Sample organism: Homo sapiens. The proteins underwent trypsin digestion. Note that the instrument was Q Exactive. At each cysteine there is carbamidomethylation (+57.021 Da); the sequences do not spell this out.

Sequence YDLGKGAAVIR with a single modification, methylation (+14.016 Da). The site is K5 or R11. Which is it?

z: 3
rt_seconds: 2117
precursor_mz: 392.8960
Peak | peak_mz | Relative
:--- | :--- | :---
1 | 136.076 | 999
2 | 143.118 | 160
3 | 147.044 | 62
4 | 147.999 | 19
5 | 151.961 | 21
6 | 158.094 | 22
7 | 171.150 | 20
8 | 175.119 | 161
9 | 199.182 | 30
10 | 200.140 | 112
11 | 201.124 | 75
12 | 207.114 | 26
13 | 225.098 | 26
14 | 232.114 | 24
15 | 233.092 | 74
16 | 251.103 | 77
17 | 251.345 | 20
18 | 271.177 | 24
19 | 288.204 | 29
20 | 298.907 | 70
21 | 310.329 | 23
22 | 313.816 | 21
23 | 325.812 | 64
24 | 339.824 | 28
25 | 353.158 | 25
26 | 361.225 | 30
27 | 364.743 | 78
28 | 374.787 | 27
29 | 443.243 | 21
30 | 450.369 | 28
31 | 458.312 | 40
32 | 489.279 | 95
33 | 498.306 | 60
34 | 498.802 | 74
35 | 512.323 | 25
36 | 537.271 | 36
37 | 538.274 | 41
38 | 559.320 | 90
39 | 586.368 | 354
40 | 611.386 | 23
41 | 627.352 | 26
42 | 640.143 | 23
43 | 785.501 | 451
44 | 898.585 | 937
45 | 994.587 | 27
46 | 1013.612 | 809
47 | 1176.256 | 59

Checked against y1 at 175.119, y4 at 458.312 and y6 at 586.368: K5 fits, no fit for R11. K5 is the site: YDLGK[+14.0157]GAAVIR.

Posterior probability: 90%
Ion assignments: 136.076 = immonium Y | 898.585 = y9 | 1013.612 = y10 | 785.501 = y8 | 586.368 = y6 | 175.119 = y1 | 200.140 = int GK[+14.0157] | 364.743 = y7^2+ | 251.103 = a2 | 498.306 = y10-18^2+ | 458.312 = y4 | 288.204 = y2 | 512.323 = y5-17 | 271.177 = y2-17 | 158.094 = y1-17